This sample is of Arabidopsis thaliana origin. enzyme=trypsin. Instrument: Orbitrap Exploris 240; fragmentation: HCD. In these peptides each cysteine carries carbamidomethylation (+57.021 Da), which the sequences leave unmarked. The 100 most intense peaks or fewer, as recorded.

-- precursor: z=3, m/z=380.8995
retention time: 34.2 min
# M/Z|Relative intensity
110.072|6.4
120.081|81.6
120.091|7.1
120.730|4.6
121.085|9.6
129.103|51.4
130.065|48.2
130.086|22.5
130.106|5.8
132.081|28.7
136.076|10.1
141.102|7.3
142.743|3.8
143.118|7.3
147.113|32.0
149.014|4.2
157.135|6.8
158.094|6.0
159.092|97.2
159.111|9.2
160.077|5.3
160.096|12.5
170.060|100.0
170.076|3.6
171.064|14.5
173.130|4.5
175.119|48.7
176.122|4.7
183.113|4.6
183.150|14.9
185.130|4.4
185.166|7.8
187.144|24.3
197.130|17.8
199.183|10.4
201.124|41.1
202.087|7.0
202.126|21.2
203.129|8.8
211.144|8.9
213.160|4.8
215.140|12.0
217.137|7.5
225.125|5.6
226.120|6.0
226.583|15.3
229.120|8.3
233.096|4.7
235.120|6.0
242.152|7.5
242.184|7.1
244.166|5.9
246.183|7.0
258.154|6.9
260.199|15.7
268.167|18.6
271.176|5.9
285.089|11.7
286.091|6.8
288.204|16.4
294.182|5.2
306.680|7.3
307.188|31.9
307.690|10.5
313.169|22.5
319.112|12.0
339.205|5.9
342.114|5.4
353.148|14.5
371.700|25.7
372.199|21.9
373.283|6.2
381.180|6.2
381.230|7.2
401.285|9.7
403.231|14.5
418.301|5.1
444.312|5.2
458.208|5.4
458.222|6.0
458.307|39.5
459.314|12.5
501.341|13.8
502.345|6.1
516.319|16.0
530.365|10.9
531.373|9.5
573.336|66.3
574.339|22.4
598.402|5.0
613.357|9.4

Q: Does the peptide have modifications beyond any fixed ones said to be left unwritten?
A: None to report.

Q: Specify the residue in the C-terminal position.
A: Lysine, K.

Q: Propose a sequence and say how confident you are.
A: IKDWPGAILK
Estimated probability: 99%

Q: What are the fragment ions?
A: 129.10 -> y1-H2O, 130.09 -> y1-NH3, 130.11 -> y1-H2O 13C, 147.11 -> y1, 159.09 -> imm. W, 160.10 -> imm. W 13C, 187.14 -> y3 2+, 242.18 -> b2, 260.20 -> y2, 339.21 -> b3-H2O, 373.28 -> y3, 444.31 -> y4, 501.34 -> y5, 502.35 -> y5 13C, 598.40 -> y6

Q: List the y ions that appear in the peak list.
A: y1, y2, y3, y4, y5 and y6.